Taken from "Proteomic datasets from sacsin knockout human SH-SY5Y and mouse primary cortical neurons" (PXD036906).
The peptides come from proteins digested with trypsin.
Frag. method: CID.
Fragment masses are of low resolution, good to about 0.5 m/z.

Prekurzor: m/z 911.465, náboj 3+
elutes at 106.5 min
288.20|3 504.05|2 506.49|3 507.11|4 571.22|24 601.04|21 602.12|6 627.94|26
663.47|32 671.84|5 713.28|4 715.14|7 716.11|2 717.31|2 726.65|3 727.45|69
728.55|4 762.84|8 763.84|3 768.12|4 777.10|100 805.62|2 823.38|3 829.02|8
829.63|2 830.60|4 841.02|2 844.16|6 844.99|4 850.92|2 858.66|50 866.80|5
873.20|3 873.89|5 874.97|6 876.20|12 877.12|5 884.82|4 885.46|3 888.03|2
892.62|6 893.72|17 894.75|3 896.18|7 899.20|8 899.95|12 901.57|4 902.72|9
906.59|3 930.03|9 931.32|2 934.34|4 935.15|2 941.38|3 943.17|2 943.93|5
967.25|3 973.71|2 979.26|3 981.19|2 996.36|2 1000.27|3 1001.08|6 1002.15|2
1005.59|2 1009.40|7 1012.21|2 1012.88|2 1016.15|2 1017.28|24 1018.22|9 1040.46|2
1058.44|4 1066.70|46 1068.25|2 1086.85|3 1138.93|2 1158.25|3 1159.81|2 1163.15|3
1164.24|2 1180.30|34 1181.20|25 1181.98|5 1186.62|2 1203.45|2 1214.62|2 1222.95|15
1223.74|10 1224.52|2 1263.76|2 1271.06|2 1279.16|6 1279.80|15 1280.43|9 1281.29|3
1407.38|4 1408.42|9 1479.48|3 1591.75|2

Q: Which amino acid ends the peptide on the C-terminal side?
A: Arginine, i.e. R.

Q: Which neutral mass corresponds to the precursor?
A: 2731.373 Da, where the mass equals 3 times (m/z − 1.00728).

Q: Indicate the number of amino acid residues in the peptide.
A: 22 residues.

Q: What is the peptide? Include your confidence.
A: {"[+229.1629]-PLSNAYHELAQVYSTNNPSELR": "99%"}

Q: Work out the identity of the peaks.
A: {"504.05": "y4", "601.04": "y5", "715.14": "y6", "930.03": "y8", "1017.28": "y9", "1180.30": "y10", "1407.38": "y12", "1203.45": "y21++", "1012.21": "b7", "571.22": "b8++", "627.94": "b9++", "663.47": "b10++", "727.45": "b11++", "777.10": "b12++", "858.66": "b13++", "1009.40": "b16++", "1066.70": "b17++", "1222.95": "b20++", "1279.80": "b21++", "602.12": "y5 iso1", "716.11": "y6 iso1", "1018.22": "y9 iso1", "1181.20": "y10 iso1"}

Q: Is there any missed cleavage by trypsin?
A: No missed cleavages.